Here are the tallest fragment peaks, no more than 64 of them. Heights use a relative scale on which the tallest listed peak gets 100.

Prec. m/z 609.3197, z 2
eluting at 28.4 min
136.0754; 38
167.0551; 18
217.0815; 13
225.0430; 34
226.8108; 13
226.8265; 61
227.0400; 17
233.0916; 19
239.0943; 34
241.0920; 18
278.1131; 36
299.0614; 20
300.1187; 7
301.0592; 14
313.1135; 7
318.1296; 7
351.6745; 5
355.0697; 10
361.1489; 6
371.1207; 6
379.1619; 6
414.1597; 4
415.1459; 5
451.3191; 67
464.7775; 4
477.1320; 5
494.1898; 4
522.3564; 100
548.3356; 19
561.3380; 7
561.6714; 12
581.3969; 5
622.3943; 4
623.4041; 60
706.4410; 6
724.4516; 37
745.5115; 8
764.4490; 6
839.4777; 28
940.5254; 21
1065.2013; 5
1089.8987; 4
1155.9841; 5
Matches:
  YNTDTTAK(tmtpro) (confidence 99%)
Elemental formula: C46[13C]7H85N11[15N]2O19
Calculated mass: 1216.6260 Da
Error: -1.0 ppm
Explained intensity: 54%
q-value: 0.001
Organism: Bdellovibrio bacteriovorus
Observed mass: 1216.625 Da
Identified fragments:
* 451.3191 = y1
* 522.3564 = y2
* 623.4041 = y3
* 724.4516 = y4
* 839.4777 = y5
* 940.5254 = y6
* 278.1131 = b2
* 379.1619 = b3
* 494.1898 = b4
* 706.4410 = y4-H2O
* 361.1489 = b3-H2O
* 217.0815 = int. TD
* 300.1187 = int. TDT-H2O
* 318.1296 = int. TDT
* 136.0754 = immonium Y

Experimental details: Cleaved with trypsin. Run on Orbitrap Fusion Lumos.